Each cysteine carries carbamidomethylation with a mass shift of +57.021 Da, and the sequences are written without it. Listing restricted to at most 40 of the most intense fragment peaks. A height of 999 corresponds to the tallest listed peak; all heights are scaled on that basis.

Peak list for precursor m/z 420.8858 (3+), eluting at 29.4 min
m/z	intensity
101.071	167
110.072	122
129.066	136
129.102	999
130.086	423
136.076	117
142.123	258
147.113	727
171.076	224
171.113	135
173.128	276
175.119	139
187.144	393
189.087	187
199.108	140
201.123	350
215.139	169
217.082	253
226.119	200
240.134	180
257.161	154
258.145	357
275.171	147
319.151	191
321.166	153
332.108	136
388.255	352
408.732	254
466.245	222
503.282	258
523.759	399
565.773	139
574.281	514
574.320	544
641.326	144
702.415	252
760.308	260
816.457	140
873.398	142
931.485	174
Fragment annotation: 147.113 y1 +K, 275.171 y2 +Q, 388.255 y3 +L, 503.282 y4 +D, 574.320 y5 +A, 702.415 y6 +K, 816.457 y7 +N, 408.732 y7++, 931.485 y8 +D, 466.245 y8++, 523.759 y9++ +D, 574.281 y10++ +T, 215.139 b2 +IT, 873.398 b8, 129.102 y1-H2O, 130.086 y1-NH3, 257.161 y2-H2O, 258.145 y2-NH3, 565.773 y10-NH3++, 187.144 a2, 189.087 internal-TD-CO, 217.082 internal-TD, 332.108 internal-TDD, 101.071 Imm-Q
Candidates, best first: {"ITDDNKADLQK": 0.99}
Modified residues: none | Chemical formula: C52H89N15O21 | Calculated mass: 1259.6357 Da | Bond coverage: 10 of 10 | Order taken from the database: none

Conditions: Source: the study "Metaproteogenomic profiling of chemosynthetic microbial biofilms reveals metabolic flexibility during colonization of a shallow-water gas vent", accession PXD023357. Sample conditions: organism: microbial mat metagenome (Epsilon- and Gammaproteobacteria); material: filamentous microbial biofilm; setting: shallow-water marine gas vent, about 3 m depth; extract: total protein, Laemmli buffer and urea, in-gel trypsin digest; method: label-free nanoLC-MS/MS, C18, Q Exactive HF, data-dependent acquisition. For digestion, trypsin was used.